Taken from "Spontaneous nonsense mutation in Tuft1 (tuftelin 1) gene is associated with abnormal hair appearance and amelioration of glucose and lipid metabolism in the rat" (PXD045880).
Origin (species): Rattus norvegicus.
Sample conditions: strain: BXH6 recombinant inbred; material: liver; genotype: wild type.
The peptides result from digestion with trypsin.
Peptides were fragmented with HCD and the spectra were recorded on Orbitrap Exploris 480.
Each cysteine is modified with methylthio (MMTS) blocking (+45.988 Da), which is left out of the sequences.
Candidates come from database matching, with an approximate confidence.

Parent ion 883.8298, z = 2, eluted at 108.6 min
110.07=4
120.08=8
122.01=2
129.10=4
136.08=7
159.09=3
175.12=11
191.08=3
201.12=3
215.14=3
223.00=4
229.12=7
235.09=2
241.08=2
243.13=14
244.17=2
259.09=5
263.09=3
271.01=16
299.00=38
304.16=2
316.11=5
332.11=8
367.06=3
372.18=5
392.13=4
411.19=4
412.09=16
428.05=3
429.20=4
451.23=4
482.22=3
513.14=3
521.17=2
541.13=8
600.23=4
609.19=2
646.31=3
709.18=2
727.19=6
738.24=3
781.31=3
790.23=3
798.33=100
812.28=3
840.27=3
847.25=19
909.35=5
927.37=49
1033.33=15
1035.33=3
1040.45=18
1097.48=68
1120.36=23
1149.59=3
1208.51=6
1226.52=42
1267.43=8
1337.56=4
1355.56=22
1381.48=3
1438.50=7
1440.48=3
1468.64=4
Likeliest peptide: CCLEEGLEPTCFER (0.99)
PTMs: only the fixed ones; Share of listed intensity explained: 77%; Protein match: Flavin-containing monooxygenase 1 (Fmo1, P36365); Neutral mass: 1765.645 Da; Order not fixed by the main ion series: P9-T10
What each peak is:
175.12 y1
304.16 y2
451.23 y3
600.23 y4
798.33 y6
927.37 y7
1040.45 y8
1097.48 y9
1226.52 y10
1355.56 y11
1468.64 y12
299.00 b2
412.09 b3
541.13 b4
727.19 b6
840.27 b7
781.31 y6-NH3
909.35 y7-H2O
1208.51 y10-H2O
1337.56 y11-H2O
709.18 b6-H2O
122.01 a1
271.01 a2
513.14 a4
812.28 a7
215.14 int. LE-CO
235.09 int. CL-CO
241.08 int. EE-H2O
243.13 int. LE
259.09 int. EE
263.09 int. CL
316.11 int. EEG
372.18 int. LEE
392.13 int. CLE
429.20 int. LEEG
521.17 int. CLEE
120.08 Imm-F